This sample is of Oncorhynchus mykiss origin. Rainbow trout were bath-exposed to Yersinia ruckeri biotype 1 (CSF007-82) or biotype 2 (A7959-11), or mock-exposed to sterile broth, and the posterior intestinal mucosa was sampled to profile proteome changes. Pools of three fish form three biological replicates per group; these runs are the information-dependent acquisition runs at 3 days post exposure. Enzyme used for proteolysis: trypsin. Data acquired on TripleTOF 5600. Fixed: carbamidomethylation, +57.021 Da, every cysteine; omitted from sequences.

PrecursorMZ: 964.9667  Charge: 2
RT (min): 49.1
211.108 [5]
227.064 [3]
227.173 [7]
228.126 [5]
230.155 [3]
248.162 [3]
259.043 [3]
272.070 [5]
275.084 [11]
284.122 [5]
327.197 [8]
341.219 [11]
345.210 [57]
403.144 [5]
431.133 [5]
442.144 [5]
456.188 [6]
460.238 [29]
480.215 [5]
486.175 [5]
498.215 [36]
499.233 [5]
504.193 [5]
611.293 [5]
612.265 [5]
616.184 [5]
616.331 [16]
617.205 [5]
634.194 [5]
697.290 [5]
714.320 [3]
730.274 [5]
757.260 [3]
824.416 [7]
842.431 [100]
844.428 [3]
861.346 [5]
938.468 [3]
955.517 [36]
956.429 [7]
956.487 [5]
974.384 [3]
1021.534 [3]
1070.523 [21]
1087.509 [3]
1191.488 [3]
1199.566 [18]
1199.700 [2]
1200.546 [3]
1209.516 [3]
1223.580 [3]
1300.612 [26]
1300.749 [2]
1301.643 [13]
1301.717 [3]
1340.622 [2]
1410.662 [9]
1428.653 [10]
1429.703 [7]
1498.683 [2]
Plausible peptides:
#1 LLNCQTEDLPEGVDPTK | 0.99
Monoisotopic mass: 1927.9197 Da; Error: -0.4 ppm; Explained intensity: 69%; Bond coverage: 11 of 16; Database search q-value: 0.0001; Observed mass: 1927.919 Da
Explained peaks:
mz,ion
842.431,y8
345.210,y3
955.517,y9
498.215,int PEGVD
460.238,y4
1300.612,y12
1070.523,y10
1199.566,y11
616.331,y6
341.219,b3
1410.662,y13-H2O
327.197,y3-H2O
824.416,y8-H2O
227.173,b2
956.429,b8-H2O
284.122,int PEG
611.293,b5-H2O
248.162,y2
938.468,y9-NH3
1087.509,b9